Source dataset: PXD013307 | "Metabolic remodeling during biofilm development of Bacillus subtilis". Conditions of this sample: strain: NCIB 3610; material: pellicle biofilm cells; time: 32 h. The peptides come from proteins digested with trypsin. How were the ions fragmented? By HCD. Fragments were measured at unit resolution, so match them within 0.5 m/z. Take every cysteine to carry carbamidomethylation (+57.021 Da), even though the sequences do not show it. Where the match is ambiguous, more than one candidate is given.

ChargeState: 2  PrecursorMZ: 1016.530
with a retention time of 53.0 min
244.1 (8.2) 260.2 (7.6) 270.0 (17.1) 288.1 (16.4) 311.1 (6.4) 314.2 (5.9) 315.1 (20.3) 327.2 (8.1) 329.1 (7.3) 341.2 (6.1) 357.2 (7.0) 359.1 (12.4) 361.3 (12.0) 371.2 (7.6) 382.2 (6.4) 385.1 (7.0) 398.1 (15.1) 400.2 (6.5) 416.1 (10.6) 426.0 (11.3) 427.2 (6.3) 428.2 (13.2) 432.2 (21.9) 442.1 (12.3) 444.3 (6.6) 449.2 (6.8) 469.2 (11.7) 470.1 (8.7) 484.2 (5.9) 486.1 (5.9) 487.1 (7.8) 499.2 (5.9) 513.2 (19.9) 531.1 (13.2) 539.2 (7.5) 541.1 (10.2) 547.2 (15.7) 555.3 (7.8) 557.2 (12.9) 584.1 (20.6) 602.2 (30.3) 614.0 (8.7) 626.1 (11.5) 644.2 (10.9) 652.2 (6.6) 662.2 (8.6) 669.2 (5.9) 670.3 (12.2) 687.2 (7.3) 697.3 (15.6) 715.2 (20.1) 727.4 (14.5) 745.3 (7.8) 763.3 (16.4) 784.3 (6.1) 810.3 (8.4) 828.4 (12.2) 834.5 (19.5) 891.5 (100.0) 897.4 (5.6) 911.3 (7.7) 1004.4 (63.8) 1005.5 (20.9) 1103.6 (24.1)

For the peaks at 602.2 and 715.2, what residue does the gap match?
The separation is 113.0, consistent with leucine or isoleucine (L/I) at residue mass 113.1.

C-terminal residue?
The residue is lysine (K).

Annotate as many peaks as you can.
* 361.3 = y3
* 432.2 = y4
* 547.2 = y5
* 662.2 = y6
* 763.3 = y7
* 834.5 = y8
* 891.5 = y9
* 1004.4 = y10
* 1103.6 = y11
* 288.1 = b3
* 359.1 = b4
* 416.1 = b5
* 487.1 = b6
* 602.2 = b7
* 715.2 = b8
* 828.4 = b9
* 745.3 = y7-H2O
* 270.0 = b3-H2O
* 341.2 = b4-H2O
* 398.1 = b5-H2O
* 469.2 = b6-H2O
* 584.1 = b7-H2O
* 697.3 = b8-H2O
* 810.3 = b9-H2O
* 687.2 = a8
* 1005.5 = y10 iso1

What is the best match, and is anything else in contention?
- ASEAGADIITVLGATDDATIK [99%]